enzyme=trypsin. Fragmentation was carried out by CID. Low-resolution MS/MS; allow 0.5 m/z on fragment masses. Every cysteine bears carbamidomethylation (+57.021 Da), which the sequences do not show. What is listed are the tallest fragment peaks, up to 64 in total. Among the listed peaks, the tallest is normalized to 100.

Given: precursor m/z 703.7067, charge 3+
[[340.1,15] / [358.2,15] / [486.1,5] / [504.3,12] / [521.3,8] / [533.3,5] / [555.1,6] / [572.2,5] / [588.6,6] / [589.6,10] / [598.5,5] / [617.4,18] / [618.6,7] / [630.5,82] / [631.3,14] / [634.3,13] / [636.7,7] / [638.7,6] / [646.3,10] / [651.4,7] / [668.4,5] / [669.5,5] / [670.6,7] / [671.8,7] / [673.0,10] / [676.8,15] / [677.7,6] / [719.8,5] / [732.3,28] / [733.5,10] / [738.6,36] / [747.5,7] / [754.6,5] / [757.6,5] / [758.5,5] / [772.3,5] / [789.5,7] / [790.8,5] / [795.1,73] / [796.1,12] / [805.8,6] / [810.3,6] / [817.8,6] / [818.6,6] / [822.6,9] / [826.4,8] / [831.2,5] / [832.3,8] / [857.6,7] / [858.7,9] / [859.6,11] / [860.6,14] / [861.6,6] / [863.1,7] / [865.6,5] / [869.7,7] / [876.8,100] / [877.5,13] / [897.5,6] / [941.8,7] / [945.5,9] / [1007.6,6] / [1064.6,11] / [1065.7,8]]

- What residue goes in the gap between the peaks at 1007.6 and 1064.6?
  Peak-to-peak difference 57.0; matches glycine (G), residue mass 57.0.

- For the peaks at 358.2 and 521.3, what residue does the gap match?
  The distance between the peaks is 163.1, which fits the residue mass of tyrosine (Y), 163.1.

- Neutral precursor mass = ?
  M = (m/z − 1.00728) × 3 = 2108.098 Da.

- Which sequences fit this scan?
  GYHYIIANLGFKDISLER (99%)

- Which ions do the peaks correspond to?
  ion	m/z
b3-H2O	340.1
b3	358.2
y4	504.3
b4	521.3
y10^2	589.6
y5	617.4
y5 M+1	618.6
y16^3	630.5
b5	634.3
y11^2	646.3
y12-H2O^2	673.0
y6	732.3
y6 M+1	733.5
y13^2	738.6
y14^2	795.1
y7	860.6
y7 M+1	861.6
y15^2	876.8
y16^2	945.5
y8	1007.6
y9	1064.6
y9 M+1	1065.7

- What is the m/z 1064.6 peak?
  The signal at m/z 1064.6 is annotated y9: the last 9 residues (GFKDISLER), charge 1+.